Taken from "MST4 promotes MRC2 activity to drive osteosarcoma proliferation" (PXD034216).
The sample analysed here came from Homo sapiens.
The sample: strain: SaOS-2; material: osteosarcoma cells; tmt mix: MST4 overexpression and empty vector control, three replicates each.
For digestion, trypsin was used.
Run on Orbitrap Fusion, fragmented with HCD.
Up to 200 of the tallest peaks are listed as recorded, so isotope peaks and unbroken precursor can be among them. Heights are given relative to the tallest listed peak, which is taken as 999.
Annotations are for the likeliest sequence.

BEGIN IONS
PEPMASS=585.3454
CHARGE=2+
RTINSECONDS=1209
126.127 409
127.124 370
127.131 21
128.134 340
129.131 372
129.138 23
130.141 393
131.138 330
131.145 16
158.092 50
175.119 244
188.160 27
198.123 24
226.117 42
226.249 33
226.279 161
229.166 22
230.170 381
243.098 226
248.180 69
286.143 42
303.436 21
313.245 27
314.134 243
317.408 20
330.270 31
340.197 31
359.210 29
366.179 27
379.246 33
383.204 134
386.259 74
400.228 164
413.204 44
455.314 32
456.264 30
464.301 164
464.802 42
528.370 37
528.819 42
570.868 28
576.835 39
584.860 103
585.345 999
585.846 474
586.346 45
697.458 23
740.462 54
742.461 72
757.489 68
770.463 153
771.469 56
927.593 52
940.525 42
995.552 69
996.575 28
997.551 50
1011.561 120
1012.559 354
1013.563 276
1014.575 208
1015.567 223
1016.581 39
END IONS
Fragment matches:
mz,ion
175.119,y1+
400.228,y3+
757.489,y4+
379.246,y4++
927.593,y6+
464.301,y6++
528.819,y7++
243.098,b2+
314.134,b3+
413.204,b4+
770.463,b5+
158.092,y1-NH3+
383.204,y3-NH3+
740.462,y4-NH3+
286.143,a3+
742.461,a5+
576.835,p-NH3++
585.345,p++
198.123,internal PQ-CO
226.117,internal PQ
455.314,internal K(tmt)P
528.370,internal AVK(tmt)
230.170,tag ion
126.127,reporter ion
127.124,reporter ion
127.131,reporter ion
128.134,reporter ion
129.131,reporter ion
129.138,reporter ion
130.141,reporter ion
131.138,reporter ion
131.145,reporter ion
464.802,y6++ 13C
585.846,p++ 13C
586.346,p++ 13C2
771.469,b5+ 13C
First choice: (ac)-AEAVK(tmt)PQR
ID confidence: near certain
PTMs: acetylation on the N-terminus and a TMT 6/10/11-plex tag on K5
Elemental formula: C48[13C]4H89N14[15N]O15
Theoretical neutral mass: 1168.6767 Da
Intensity explained: 74%